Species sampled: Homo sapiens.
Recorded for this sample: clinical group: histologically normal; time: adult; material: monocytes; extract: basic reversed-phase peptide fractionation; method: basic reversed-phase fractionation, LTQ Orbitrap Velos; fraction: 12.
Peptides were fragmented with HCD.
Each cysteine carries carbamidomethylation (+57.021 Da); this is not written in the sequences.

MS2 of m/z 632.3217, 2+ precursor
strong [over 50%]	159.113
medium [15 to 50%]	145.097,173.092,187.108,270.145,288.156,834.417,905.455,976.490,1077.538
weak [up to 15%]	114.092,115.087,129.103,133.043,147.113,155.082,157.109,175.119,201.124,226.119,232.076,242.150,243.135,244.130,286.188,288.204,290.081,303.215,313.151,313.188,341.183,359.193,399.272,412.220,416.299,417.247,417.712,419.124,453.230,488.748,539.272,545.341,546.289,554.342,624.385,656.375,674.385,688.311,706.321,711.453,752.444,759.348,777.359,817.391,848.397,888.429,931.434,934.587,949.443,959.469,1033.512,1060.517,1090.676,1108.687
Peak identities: 147.113 y1 +K, 303.215 y2 +R, 416.299 y3 +L, 545.341 y4 +E, 674.385 y5 +E, 834.417 y6 +C, 417.712 y6 2+, 905.455 y7 +A, 453.230 y7 2+, 976.490 y8 +A, 488.748 y8 2+, 1077.538 y9 +T, 539.272 y9 2+, 187.108 b2 +SV, 288.156 b3 +T, 359.193 b4 +A, 129.103 y1-H2O, 286.188 y2-NH3, 399.272 y3-NH3, 656.375 y5-H2O, 817.391 y6-NH3, 888.429 y7-NH3, 959.469 y8-NH3, 1060.517 y9-NH3, 270.145 b3-H2O, 341.183 b4-H2O, 412.220 b5-H2O, 159.113 a2, 145.097 int(TA-CO), 155.082 int(TA-H2O), 173.092 int(TA), 201.124 int(VT), 226.119 int(TAA-H2O), 232.076 int(AC), 243.135 int(EL), 244.130 int(TAA), 290.081 int(CE), 419.124 int(CEE), 133.043 imm(C(cam))
Likeliest peptide: SVTAACEELRK
Est. probability: 99%
Mods: only the fixed ones | Elemental formula: C51H90N16O19S | Calculated mass: 1262.6289 Da | Organism: Homo sapiens | Neutral mass: 1262.629 Da | Order taken from the database: S1-V2